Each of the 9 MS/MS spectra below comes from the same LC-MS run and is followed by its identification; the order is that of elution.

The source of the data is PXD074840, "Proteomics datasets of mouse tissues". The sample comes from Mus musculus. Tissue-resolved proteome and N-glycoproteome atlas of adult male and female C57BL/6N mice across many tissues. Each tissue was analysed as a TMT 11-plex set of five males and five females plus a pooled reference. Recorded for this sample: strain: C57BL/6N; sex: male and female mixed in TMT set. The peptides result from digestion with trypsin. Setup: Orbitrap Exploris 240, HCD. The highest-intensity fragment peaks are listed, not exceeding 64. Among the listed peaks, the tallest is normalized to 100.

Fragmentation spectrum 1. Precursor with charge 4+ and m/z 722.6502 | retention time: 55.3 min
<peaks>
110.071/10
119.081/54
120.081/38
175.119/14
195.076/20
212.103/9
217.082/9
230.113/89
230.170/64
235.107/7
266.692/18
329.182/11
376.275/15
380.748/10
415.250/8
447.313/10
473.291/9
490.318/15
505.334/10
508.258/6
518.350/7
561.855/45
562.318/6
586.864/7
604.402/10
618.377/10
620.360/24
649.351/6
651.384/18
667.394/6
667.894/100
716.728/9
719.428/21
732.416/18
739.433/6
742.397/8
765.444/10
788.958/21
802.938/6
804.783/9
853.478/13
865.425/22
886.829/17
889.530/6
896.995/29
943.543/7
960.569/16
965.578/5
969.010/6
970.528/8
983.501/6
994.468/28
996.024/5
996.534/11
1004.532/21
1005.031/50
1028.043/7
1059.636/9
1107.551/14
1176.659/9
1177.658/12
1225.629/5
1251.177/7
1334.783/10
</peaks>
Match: TQVFK(tmt)DFSELEPDK(tmt)FQNK(tmt), 99%
Cleavages seen: 15 of 17; Protein match: Glycogen phosphorylase, liver form (Pygl, Q9ET01); Protein positions: 466-483; Measured neutral mass: 2886.572 Da
Peak labels:
y7^2+: 667.894
b2: 230.113
intact tag: 230.170
y5^2+: 561.855
imm(F): 120.081
y11^2+: 896.995
int FK(tmt)D: 620.360
int VFK(tmt)D: 719.428
y9^2+: 788.958
y8^2+: 732.416
y16^3+: 886.829
y1: 376.275
y2: 490.318
y10^2+: 853.478
b3: 329.182
y4: 765.444
y3: 618.377
int VFK(tmt): 604.402
y7: 1334.783
int FK(tmt): 505.334
y14^3+: 804.783
int SE: 217.082
y2-NH3: 473.291
b2-H2O: 212.103
y12^2+: 970.528
y13^2+: 1028.043
int FS: 235.107

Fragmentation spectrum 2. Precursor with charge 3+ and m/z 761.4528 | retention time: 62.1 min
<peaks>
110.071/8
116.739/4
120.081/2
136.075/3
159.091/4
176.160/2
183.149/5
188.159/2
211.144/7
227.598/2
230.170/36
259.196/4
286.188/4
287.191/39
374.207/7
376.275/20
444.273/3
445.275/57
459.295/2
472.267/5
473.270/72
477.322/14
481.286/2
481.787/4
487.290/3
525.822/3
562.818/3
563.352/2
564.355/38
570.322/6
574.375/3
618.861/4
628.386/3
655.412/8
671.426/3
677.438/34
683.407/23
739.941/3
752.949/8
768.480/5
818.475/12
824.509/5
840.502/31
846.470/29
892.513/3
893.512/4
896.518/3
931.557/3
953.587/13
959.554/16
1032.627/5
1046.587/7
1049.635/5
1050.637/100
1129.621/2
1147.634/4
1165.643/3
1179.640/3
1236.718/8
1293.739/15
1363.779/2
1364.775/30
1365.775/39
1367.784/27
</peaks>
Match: (tmt)-MALSK(tmt)GWPLYLSTK(tmt), 99%
Cleavages seen: 9 of 13; Protein match: Isocitrate dehydrogenase [NADP] cytoplasmic (Idh1, O88844); Protein positions: 199-212; Measured neutral mass: 2281.337 Da
Peak labels:
y7: 1050.637
y3: 564.355
intact tag: 230.170
y4: 677.438
y5: 840.502
y1: 376.275
y9: 1293.739
y2: 477.322
y6: 953.587
y8: 1236.718
int PLY: 374.207
y7-H2O: 1032.627
imm(W): 159.091
y8^2+: 618.861
imm(Y): 136.075
int PLYL: 487.290
y7^2+: 525.822

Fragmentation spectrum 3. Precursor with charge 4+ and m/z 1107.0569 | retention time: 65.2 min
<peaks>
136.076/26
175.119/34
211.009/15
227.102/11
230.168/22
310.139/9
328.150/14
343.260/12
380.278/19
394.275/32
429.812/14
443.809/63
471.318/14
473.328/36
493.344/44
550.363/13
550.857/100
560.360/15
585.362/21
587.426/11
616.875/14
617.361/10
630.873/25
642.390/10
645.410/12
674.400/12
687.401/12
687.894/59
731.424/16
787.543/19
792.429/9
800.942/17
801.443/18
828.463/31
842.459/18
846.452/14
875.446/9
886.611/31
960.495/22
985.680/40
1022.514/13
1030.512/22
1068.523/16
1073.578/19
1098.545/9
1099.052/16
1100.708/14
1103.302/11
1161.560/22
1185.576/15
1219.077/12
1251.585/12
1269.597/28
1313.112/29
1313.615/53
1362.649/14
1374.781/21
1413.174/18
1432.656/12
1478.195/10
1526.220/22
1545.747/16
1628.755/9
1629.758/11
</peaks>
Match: (tmt)-K(tmt)TVVVN(deam)C(cam)NPETVSTDFDEC(cam)DK(tmt)LYFEELSLER, 98%
Cleavages seen: 20 of 30; Protein match: Carbamoyl-phosphate synthase [ammonia], mitochondrial (Cps1, Q8C196); Protein positions: 1009-1039; Measured neutral mass: 4424.198 Da
Peak labels:
b6^2+: 550.857
b4^2+: 443.809
b8^2+: 687.894
y19^2+ iso1: 1313.615
b5^2+: 493.344
b5: 985.680
y1: 175.119
b3^2+: 394.275
b4: 886.611
y11^2+: 828.463
y19^2+: 1313.112
y18^2+: 1269.597
imm(Y): 136.076
b7^2+: 630.873
intact tag: 230.168
y16^2+: 1161.560
y23^2+: 1526.220
y14^2+: 1030.512
b8: 1374.781
b3: 787.543
b10^2+ iso1: 801.443
b11-H2O^2+: 842.459
y21^2+: 1413.174
b10^2+: 800.942
y9: 1185.576
y20^2+: 1362.649
int PET: 328.150
b6: 1100.708
y8: 1022.514
y17^2+: 1219.077
int PE: 227.102
b1: 587.426
y5: 617.361
int PET-H2O: 310.139
b10-NH3^2+: 792.429
y7: 875.446

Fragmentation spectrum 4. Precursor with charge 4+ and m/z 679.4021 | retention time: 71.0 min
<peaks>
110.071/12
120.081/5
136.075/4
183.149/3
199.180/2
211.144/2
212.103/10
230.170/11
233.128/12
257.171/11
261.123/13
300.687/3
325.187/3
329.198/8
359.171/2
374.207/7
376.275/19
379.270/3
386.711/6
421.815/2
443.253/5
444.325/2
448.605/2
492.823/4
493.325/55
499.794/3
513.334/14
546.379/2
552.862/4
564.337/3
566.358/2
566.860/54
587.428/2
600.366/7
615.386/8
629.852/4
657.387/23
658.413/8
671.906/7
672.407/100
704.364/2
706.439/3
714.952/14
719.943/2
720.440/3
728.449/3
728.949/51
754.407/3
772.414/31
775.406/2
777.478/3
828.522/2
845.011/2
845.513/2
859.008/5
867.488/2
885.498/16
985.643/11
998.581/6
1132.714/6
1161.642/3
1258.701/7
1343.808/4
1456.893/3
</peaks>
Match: (tmt)-K(tmt)LGLDFPNLPYLIDGSHK(tmt), 99%
Cleavages seen: 15 of 17; Measured neutral mass: 2713.579 Da
Peak labels:
b8^2+: 672.407
b5^2+: 493.325
b6^2+: 566.860
b9^2+: 728.949
y5: 772.414
y4: 657.387
y1: 376.275
y6: 885.498
y2: 513.334
int PY: 261.123
imm(H): 110.071
int PY-CO: 233.128
y2^2+: 257.171
b5: 985.643
intact tag: 230.170
int PN: 212.103
y4^2+: 329.198
b7^2+: 615.386
y9: 1258.701
int LPY: 374.207
y3: 600.366
b6: 1132.714
y5^2+: 386.711
y7: 998.581
b11^2+: 859.008
imm(F): 120.081
y6^2+: 443.253
y9^2+: 629.852
b8: 1343.808
imm(Y): 136.075
int PNL: 325.187
b9: 1456.893
y3^2+: 300.687
y7^2+: 499.794
b9-NH3^2+: 720.440
y5-H2O: 754.407
y8: 1161.642
b10^2+: 777.478
int LP-CO: 183.149
b3^2+: 379.270
b9-H2O^2+: 719.943
b1: 587.428
int LP: 211.144
y6-H2O: 867.488
int FPN: 359.171

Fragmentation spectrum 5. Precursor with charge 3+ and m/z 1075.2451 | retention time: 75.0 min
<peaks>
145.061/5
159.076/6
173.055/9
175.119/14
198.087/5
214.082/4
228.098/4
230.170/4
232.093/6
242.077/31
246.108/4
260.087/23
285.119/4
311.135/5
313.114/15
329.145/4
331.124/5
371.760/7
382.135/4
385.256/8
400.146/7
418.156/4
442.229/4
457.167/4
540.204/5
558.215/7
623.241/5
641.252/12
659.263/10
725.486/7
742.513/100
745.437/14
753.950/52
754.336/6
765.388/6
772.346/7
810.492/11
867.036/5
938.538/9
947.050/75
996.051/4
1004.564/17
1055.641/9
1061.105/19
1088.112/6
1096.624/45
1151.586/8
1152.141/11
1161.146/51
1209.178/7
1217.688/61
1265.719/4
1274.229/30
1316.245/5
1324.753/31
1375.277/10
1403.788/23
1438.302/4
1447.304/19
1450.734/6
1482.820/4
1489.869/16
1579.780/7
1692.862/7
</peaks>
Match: DGSASGTTLLEALDC(cam)ILPPTRPTDK(tmt)PLR, 99%
Cleavages seen: 20 of 27; Protein match: Elongation factor 1-alpha 1 (Eef1a1, P10126); Protein positions: 220-247; Measured neutral mass: 3222.713 Da
Peak labels:
y4: 742.513
y14^2+: 947.050
y19^2+: 1217.688
y11^2+: 753.950
y18^2+: 1161.146
y17^2+: 1096.624
y21^2+: 1324.753
b3-H2O: 242.077
y20^2+: 1274.229
b3: 260.087
y23^2+: 1403.788
y24^2+: 1447.304
y16^2+: 1061.105
y15^2+: 1004.564
y11-NH3: 1489.869
b4-H2O: 313.114
y11-NH3^2+: 745.437
y1: 175.119
y18-H2O^2+: 1152.141
y12^2+: 810.492
y22^2+: 1375.277
b8-H2O: 659.263
y14-NH3^2+: 938.538
b2: 173.055
y7: 1055.641
y3: 385.256
b9-H2O: 772.346
b5-H2O: 400.146
y19-NH3^2+: 1209.178
y4-NH3: 725.486
y4^2+: 371.760
b7-H2O: 558.215
a3: 232.093
int SA: 159.076
y17-NH3^2+: 1088.112
b4: 331.124
a2: 145.061
y21-NH3^2+: 1316.245
y13^2+: 867.036
b5: 418.156
b6-H2O: 457.167
y15-NH3^2+: 996.051
y20-NH3^2+: 1265.719
y25^2+: 1482.820
intact tag: 230.170
int SAS: 246.108
int SAS-H2O: 228.098
y24-H2O^2+: 1438.302

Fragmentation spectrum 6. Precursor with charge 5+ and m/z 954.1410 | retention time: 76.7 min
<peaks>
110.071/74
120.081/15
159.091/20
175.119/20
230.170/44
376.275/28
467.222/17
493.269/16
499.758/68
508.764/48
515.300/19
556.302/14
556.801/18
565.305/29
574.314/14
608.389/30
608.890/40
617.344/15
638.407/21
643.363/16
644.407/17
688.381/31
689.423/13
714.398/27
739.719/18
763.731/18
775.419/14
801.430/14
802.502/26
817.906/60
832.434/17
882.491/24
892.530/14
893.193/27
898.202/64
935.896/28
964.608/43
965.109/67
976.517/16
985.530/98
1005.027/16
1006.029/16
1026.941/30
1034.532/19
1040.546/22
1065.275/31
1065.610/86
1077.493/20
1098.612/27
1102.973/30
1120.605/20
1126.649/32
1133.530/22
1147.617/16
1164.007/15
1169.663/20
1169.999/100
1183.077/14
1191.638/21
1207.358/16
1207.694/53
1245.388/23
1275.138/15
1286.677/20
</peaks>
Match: K(tmt)DGSASGTTLLEALDC(cam)ILPPTRPTDK(tmt)PLRLPLQDVYK(tmt), 90%
Cleavages seen: 16 of 36; Protein match: Elongation factor 1-alpha 1 (Eef1a1, P10126); Protein positions: 219-255; Measured neutral mass: 4765.669 Da
Peak labels:
y23^3+ iso1: 1065.610
y12^2+ iso1: 965.109
y19^3+: 898.202
y27^3+ iso1: 1207.694
b9-H2O^2+: 508.764
intact tag: 230.170
y12^2+: 964.608
y25^3+: 1126.649
y23^3+: 1065.275
b5: 688.381
y22^3+: 1026.941
y24^3+: 1102.973
b10-H2O^2+: 565.305
y20^3+: 935.896
y1: 376.275
y3: 638.407
y26^3+: 1169.663
b9: 1034.532
b7: 832.434
y27^3+: 1207.358
b10: 1147.617
b4: 617.344
b6: 775.419
b10^2+: 574.314

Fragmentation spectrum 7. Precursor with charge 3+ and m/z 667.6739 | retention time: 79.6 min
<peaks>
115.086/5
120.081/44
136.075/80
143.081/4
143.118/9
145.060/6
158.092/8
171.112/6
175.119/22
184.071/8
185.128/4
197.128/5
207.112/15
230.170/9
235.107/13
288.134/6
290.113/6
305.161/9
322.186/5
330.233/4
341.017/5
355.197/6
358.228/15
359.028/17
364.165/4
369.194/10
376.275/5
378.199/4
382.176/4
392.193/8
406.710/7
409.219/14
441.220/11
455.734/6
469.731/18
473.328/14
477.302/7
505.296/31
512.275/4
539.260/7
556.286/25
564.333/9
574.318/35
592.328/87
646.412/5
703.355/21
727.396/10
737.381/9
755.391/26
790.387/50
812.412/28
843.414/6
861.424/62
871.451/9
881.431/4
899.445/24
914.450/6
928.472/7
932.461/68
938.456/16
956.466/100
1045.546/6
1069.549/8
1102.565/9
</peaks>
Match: (tmt)-GAFSYGSGLAASFFSFR, 99%
Cleavages seen: 15 of 16; Protein match: Hydroxymethylglutaryl-CoA synthase, mitochondrial (Hmgcs2, P54869); Protein positions: 408-424; Measured neutral mass: 2000.000 Da
Peak labels:
b8: 956.466
b4: 592.328
imm(Y): 136.075
y8: 932.461
y7: 861.424
y6: 790.387
imm(F): 120.081
b4-H2O: 574.318
b3: 505.296
b6: 812.412
b5: 755.391
y4: 556.286
b7: 899.445
y1: 175.119
y5: 703.355
b8-H2O: 938.456
int FS-CO: 207.112
b2: 358.228
y3: 409.219
int FS: 235.107
a5: 727.396
a7: 871.451
b5-H2O: 737.381
int GL-CO: 143.118
y10: 1102.565
y2-NH3: 305.161
intact tag: 230.170
a4: 564.333
y3-NH3: 392.193
b9: 1069.549
y1-NH3: 158.092
a8: 928.472
y4-NH3: 539.260
a3: 477.302
y7-H2O: 843.414
y8-H2O: 914.450
int GL: 171.112
y9: 1045.546
int GS: 145.060
y2: 322.186
int AA-CO: 115.086
a2: 330.233
int SFF: 382.176
b7-H2O: 881.431
int SFF-H2O: 364.165
int LA: 185.128
int AA: 143.081

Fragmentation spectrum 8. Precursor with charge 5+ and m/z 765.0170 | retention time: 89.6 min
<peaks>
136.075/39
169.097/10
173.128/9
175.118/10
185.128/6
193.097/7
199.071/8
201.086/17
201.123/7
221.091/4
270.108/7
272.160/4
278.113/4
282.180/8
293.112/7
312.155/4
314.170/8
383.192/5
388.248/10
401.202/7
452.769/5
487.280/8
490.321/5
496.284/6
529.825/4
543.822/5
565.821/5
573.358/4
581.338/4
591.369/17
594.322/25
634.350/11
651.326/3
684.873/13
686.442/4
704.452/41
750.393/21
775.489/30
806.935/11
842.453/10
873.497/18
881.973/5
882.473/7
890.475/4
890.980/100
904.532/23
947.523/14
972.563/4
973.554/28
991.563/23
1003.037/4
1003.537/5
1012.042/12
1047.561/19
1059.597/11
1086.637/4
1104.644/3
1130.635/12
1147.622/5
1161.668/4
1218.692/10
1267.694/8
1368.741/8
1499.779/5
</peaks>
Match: (tmt)-LFTLAESLGGYESLAELP(ox)AIMTHASVPEK(tmt)DR with an M+1 precursor, 90%
Cleavages seen: 19 of 30; Protein match: Cystathionine gamma-lyase (Cth, Q8VCN5); Protein positions: 333-363; Measured neutral mass: 3820.049 Da (M+1 peak)
Peak labels:
b4: 704.452
imm(Y): 136.075
b5: 775.489
b7-H2O: 973.554
b7: 991.563
b6: 904.532
y11^2+: 750.393
y5: 873.497
int AE: 201.086
b3: 591.369
y10^2+: 684.873
y8: 1130.635
y9^2+: 634.350
y7: 1059.597
y12^2+: 806.935
y13^2+: 842.453
b10: 1218.692
y1: 175.118
int SL-CO: 173.128
y10: 1368.741
y9: 1267.694
int LAE: 314.170
int YE: 293.112
int GY-CO: 193.097
int LAES: 401.202
int SL: 201.123
int LA: 185.128
y8^2+: 565.821
b2: 490.321
y11: 1499.779
b8-H2O: 1086.637
b9: 1161.668
y6: 972.563
int GY: 221.091
b3-H2O: 573.358
b4-H2O: 686.442
int SLA: 272.160
int GGY: 278.113
b8: 1104.644

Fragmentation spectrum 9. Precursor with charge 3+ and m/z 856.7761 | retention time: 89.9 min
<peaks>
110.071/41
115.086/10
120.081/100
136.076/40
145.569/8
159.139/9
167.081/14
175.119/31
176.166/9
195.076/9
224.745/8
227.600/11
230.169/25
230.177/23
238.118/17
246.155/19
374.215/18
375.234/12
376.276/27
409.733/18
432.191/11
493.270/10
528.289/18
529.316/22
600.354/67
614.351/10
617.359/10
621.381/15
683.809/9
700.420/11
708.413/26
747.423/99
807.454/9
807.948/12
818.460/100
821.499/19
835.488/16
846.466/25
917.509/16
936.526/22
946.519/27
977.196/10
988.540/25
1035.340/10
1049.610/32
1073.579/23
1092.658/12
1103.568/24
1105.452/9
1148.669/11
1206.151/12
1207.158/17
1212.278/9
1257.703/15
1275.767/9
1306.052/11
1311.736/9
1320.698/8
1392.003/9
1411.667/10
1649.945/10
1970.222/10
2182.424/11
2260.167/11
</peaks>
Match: (tmt)-EVAAFAQFGSDLDAATQQ(deam)LLSR, 95%
Cleavages seen: 12 of 21; Protein match: ATP synthase F(1) complex subunit alpha, mitochondrial (Atp5f1a, Q03265); Protein positions: 442-463; Measured neutral mass: 2567.306 Da
Peak labels:
imm(F): 120.081
b6: 818.460
b5: 747.423
b4: 600.354
y1: 175.119
b7: 946.519
intact tag: 230.169
y9: 988.540
y7: 846.466
y10: 1103.568
b3: 529.316
y8: 917.509
y3: 375.234
y5: 617.359